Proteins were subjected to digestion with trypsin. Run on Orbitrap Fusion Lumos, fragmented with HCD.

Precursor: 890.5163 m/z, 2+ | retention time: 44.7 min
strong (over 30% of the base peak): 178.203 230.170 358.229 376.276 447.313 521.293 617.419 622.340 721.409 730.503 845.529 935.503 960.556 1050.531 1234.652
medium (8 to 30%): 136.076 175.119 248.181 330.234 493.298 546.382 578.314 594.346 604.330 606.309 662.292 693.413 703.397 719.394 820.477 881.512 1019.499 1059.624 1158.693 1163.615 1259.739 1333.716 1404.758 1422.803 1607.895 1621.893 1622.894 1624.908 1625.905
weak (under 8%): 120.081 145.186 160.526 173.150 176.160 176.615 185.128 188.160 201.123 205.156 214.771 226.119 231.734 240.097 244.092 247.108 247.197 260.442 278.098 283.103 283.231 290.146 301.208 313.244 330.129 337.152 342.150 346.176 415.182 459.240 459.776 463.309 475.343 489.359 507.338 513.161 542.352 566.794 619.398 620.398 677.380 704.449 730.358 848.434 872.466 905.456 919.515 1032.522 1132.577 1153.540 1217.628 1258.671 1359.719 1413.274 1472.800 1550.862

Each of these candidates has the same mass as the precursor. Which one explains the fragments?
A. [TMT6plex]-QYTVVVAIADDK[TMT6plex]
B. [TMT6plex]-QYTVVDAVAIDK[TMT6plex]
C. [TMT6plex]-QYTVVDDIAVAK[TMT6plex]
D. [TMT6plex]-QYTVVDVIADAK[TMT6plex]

Candidate C. Matched b and y ions by option: 13 for A, 14 for B, 22 for C and 16 for D.

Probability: 0.99
Matched peaks:
* 136.08 = imm(Y)
* 185.13 = internal IA
* 201.12 = internal TV
* 230.17 = cleaved tag
* 330.13 = internal VDD
* 330.23 = a(1)
* 358.23 = b(1)
* 376.28 = y(1)
* 415.18 = internal DDIA
* 447.31 = y(2)
* 493.30 = a(2)
* 521.29 = b(2)
* 546.38 = y(3)
* 594.35 = a(3)
* 604.33 = b(3)-18
* 617.42 = y(4)
* 622.34 = b(3)
* 693.41 = a(4)
* 703.40 = b(4)-18
* 721.41 = b(4)
* 730.50 = y(5)
* 820.48 = b(5)
* 845.53 = y(6)
* 881.51 = parent-18^2+
* 935.50 = b(6)
* 960.56 = y(7)
* 1032.52 = b(7)-18
* 1050.53 = b(7)
* 1059.62 = y(8)
* 1158.69 = y(9)
* 1163.62 = b(8)
* 1217.63 = b(9)-17
* 1234.65 = b(9)
* 1259.74 = y(10)
* 1333.72 = b(10)
* 1404.76 = b(11)
* 1422.80 = y(11)